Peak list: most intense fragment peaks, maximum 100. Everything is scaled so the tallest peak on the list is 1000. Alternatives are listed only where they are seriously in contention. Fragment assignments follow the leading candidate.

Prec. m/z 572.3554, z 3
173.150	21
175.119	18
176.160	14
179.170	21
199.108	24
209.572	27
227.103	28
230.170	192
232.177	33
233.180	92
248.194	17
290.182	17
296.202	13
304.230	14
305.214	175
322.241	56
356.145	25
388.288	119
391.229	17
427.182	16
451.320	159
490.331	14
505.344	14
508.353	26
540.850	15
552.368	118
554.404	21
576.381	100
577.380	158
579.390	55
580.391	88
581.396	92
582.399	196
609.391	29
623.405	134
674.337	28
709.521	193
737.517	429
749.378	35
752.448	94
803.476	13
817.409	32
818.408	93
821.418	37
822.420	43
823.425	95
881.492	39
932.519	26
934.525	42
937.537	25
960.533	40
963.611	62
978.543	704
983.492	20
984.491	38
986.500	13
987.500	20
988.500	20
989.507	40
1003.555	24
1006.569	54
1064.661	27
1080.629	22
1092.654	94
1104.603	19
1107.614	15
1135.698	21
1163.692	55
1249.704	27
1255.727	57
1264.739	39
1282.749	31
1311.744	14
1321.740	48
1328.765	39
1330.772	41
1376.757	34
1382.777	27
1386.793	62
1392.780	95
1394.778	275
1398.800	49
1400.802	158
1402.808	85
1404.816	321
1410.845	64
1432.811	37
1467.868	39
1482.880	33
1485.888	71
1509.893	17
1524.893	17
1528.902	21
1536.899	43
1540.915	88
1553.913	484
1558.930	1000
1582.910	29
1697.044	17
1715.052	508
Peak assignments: y1 at 451.320 | y2 at 552.368 | y3 at 623.405 | y4 at 752.448 | y5 at 881.492 | y6 at 978.543 | b1 at 737.517 | b3 at 963.611 | b4 at 1092.654 | b5 at 1163.692 | b6 at 1264.739 | y6-H2O at 960.533 | a1 at 709.521 | a4 at 1064.661 | a5 at 1135.698 | precursor at 1715.052 | PEE internal at 356.145 | PEEA internal at 427.182 | tag ion at 305.214
Call: [TMTpro]-K[TMTpro]PEEATK[TMTpro]
Probability: 0.99
Modified residues: a TMTpro tag on the N-terminus, a TMTpro tag on K1 and a TMTpro tag on K7 | Elemental formula: C58[13C]21H134N12[15N]6O22 | Calculated mass: 1714.0447 Da | Error: -0.2 ppm | Explained intensity: 34% | Backbone bonds with an ion: 6 of 6 | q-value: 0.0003 | Protein match: Heat shock protein beta-1 (LOC103056613, A0A9F2KV65) | Location: 91-97 | Neutral mass: 1714.044 Da | Order not shown by the fragments: none

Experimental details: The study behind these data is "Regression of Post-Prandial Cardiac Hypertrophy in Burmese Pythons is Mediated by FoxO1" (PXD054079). Organism: Python bivittatus. Experimental condition: material: heart ventricle tissue; mixed: pooled feeding timepoints (TMT multiplex). Protease for the digest: trypsin. Instrument used: Q Exactive HF-X. Note that fragments of known charge are reported as if singly charged.